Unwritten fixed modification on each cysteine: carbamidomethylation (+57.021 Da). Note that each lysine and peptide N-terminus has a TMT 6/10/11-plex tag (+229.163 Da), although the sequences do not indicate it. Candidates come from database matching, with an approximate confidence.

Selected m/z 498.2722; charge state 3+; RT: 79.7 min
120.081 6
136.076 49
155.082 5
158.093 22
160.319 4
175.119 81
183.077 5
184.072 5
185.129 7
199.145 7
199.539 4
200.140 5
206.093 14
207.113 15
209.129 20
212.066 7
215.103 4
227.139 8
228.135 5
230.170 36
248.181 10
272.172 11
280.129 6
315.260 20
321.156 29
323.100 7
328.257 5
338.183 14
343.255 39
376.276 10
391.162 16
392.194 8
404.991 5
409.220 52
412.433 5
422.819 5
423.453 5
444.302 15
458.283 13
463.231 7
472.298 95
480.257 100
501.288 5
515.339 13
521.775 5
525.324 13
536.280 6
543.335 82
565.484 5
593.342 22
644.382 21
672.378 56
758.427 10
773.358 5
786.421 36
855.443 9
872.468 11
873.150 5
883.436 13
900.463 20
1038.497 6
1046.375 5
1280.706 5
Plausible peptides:
1) LEAENNLAAYR, probability 99%
PTMs: only the fixed ones | Elemental formula: C62[13C]4H106N17[15N]O21 | Mass error: +4.2 ppm | Cleavages seen: 10 of 10 | From protein: Glial fibrillary acidic protein (Gfap, P03995) | Taxon: Mus musculus | Residues whose order the peaks leave open: none
Peak annotations:
y4	480.257
b2	472.298
b3	543.335
y1	175.119
b4	672.378
y3	409.220
Imm-Y	136.076
b1	343.255
cleaved tag	230.170
b5	786.421
y2-NH3	321.156
y1-NH3	158.093
y5	593.342
a4	644.382
b6	900.463
a1	315.260
a2	444.302
y2	338.183
a3	515.339
b3-H2O	525.324
b6-NH3	883.436
a6	872.468
a5	758.427
y3-NH3	392.194
y4-NH3	463.231
LA internal	185.129
NL-CO internal	200.140
NL internal	228.135

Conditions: Taxon: Mus musculus. Conditions of this sample: material: spinal cord, Triton X-100 insoluble fraction; extract: 0.5% Triton X-100 insoluble fraction. The proteins had been digested by trypsin. MS instrument: Orbitrap Fusion Lumos.